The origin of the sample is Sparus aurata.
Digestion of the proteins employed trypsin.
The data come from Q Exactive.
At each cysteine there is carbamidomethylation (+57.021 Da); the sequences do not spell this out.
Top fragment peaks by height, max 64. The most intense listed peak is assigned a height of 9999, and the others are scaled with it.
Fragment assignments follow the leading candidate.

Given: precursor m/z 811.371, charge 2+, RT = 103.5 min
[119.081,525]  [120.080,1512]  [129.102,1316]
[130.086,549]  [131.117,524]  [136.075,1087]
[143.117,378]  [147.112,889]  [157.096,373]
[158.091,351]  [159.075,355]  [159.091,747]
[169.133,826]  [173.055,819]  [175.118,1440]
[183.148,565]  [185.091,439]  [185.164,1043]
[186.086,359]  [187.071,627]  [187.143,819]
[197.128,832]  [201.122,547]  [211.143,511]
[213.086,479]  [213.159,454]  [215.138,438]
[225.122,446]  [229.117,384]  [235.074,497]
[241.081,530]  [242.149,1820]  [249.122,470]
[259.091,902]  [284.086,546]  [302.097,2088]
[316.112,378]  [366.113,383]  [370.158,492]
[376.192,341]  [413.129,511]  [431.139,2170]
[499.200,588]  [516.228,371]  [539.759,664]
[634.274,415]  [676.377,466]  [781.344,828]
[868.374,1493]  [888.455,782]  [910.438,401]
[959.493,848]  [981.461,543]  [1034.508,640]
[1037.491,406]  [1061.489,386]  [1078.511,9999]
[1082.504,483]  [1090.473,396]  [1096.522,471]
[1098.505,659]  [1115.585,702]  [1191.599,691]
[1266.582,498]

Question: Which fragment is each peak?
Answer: immonium F (120.080); y1-NH3 (158.091); int. GE-CO (159.075); b2 (173.055); y1 (175.118); int. LP-CO (183.148); int. GE (187.071); int. LS (201.122); int. LP (211.143); int. EE-H2O (241.081); int. EE (259.091); b3-H2O (284.086); b3 (302.097); int. GEE (316.112); y3 (376.192); b4-H2O (413.129); b4 (431.139); y9++ (539.759); y5 (634.274); y6 (781.344); y7 (868.374); y8 (981.461); y9-NH3 (1061.489); y9 (1078.511); y10 (1191.599)

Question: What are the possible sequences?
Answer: DGEELPLSFEENSR (confident, 99%)

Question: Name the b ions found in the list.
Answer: b2, b3 and b4.

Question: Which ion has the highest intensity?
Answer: m/z 1078.511 = y9; the last 9 residues (PLSFEENSR), charge 1+.

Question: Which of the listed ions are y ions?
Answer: y1, y3, y5, y6, y7, y8, y9 and y10.

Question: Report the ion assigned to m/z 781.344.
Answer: The signal at m/z 781.344 corresponds to y6, namely the last 6 residues (FEENSR), charge 1+.